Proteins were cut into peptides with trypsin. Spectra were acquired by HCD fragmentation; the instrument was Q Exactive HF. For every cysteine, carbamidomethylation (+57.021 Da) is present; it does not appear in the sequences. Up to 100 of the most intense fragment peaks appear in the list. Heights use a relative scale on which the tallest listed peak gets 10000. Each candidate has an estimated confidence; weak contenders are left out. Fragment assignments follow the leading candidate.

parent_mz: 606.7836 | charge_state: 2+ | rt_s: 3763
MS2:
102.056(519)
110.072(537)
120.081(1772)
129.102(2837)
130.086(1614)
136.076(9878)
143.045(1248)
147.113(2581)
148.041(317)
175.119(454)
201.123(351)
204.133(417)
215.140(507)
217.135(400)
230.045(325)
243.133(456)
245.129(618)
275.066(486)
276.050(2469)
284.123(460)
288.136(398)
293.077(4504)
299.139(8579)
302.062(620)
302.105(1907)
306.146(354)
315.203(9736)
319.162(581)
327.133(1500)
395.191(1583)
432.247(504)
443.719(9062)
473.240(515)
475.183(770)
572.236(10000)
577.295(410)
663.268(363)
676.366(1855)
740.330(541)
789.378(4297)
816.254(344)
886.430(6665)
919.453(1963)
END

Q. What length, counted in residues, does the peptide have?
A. Peptide length = 10 residues.

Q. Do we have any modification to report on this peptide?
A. Modifications to report: none.

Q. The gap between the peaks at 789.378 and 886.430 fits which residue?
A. A difference of 97.052 is observed; it matches proline (P), residue mass 97.053.

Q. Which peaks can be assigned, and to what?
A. 120.08 imm F, 129.10 y1-H2O, 130.09 y1-NH3, 136.08 imm Y, 147.11 y1, 201.12 y2-NH3, 284.12 internal-DPA, 299.14 a2, 315.20 y3, 327.13 b2, 395.19 y7^2+, 443.72 y8^2+, 475.18 internal-PDFD, 572.24 internal-PPDFD, 577.30 y5, 789.38 y7, 886.43 y8

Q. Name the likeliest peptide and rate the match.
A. YYPPDFDPAK (prob. 0.99)